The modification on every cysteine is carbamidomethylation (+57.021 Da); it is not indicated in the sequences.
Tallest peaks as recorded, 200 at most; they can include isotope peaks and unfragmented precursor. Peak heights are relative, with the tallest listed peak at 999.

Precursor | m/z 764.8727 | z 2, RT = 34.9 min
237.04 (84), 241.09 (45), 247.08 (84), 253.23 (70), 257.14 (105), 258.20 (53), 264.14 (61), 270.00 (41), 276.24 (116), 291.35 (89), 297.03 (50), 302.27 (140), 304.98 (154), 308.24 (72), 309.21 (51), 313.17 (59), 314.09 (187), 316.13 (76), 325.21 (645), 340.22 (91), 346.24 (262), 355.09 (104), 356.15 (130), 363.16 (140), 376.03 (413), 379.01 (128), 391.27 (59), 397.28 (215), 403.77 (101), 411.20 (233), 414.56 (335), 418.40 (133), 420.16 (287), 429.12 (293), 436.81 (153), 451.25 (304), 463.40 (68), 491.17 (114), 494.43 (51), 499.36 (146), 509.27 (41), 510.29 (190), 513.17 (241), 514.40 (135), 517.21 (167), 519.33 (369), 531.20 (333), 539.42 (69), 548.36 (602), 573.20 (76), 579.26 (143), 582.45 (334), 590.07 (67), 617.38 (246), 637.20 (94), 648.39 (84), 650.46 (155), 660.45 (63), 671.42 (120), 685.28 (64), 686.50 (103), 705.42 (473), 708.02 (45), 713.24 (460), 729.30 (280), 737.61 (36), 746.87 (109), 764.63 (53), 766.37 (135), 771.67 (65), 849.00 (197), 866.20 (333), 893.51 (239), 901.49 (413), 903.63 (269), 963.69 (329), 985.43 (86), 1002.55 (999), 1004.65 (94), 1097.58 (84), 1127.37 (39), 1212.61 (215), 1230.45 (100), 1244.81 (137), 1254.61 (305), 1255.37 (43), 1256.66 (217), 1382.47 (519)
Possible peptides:
- GVQEITESHGSEQK: 0.99
Molecular formula: C62H101N19O26
Precursor error: +9.4 ppm
Explained intensity: 22%
Cleavages seen: 5 of 13
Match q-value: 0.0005
Organism: Leishmania donovani
Neutral mass: 1527.731 Da
Residues whose order the peaks leave open: G1-I5, E7-S8, G10-E12, Q13-K14
Peak assignments:
- y5, 548.36
- y6, 685.28
- y8, 901.49
- y8++, 451.25
- y9, 1002.55
- b12, 1254.61
- b4-NH3, 397.28
- b5-H2O, 509.27
- b5-NH3, 510.29
- a5, 499.36
- a3 or y2-H2O, 257.14
- y10-H2O or a11, 1097.58

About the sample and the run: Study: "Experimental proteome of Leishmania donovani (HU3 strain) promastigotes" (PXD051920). Species: Leishmania donovani. Recorded for this sample: strain: HU3; material: promastigote cells; time: mid-logarithmic growth phase; medium: RPMI with 10% fetal bovine serum and hemin. Enzymatic digestion was performed using trypsin. Analysis was carried out on LTQ Orbitrap Velos. Fragment masses are of low resolution, good to about 0.5 m/z.